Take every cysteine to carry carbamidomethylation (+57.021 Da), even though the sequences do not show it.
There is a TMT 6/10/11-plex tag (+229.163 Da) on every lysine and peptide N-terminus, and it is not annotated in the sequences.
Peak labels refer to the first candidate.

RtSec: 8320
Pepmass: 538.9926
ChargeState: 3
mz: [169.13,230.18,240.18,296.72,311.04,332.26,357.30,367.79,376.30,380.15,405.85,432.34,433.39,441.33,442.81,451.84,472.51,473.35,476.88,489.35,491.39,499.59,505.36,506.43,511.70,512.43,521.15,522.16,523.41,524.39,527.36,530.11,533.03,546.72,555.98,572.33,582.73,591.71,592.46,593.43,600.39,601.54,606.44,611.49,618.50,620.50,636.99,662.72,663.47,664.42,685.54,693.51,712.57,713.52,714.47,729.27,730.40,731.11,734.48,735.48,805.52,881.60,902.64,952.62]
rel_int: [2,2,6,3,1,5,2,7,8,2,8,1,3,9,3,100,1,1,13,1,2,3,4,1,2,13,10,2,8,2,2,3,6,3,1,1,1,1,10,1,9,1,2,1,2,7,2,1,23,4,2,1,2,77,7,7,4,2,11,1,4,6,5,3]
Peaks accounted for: 376.30 [y1 +K], 523.41 [y2 +F], 592.46 [y3 +S[-18.0106]], 296.72 [y3(2+)], 663.47 [y4 +A], 332.26 [y4(2+)], 734.48 [y5 +A], 367.79 [y5(2+)], 805.52 [y6 +A], 902.64 [y7 +P], 451.84 [y7(2+)], 600.39 [b4], 713.52 [b5 +I], 405.85 [b6(2+) +P], 881.60 [b7 +A], 441.33 [b7(2+)], 952.62 [b8 +A], 476.88 [b8(2+)], 512.43 [b9(2+) +A], 505.36 [y2-H2O], 442.81 [y7-H2O(2+)], 506.43 [y2-H2O iso1], 524.39 [y2 iso1], 593.43 [y3 iso1], 601.54 [b4 iso1], 664.42 [y4 iso1], 714.47 [b5 iso1], 735.48 [y5 iso1]
Peptide call: EALGIPAAAS[-18.0106]FK (confidence 0.90)
PTMs: dehydration on S10
Calculated monoisotopic mass: 1613.9547 Da
Precursor mass error: +0.8 ppm
Matched intensity: 79%
Protein: Bifunctional purine biosynthesis protein ATIC (ATIC, P31939)
Taxon: Homo sapiens
Order taken from the database: E1-G4

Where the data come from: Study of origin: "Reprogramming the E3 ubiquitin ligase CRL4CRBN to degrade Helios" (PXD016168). This one is from Homo sapiens. Conditions of this sample: run type: fraction series; strain: Jurkat; material: cells; health: T-cell acute lymphoblastic leukemia cell line; time: 4 hours; tmt channels: vehicle (DMSO) x3, ALV1 1 µM, ALV2 1 µM; fraction: 16. The proteins underwent trypsin digestion. These are CID spectra acquired on Orbitrap Fusion Lumos. The fragment scans are low resolution (about ±0.5 m/z).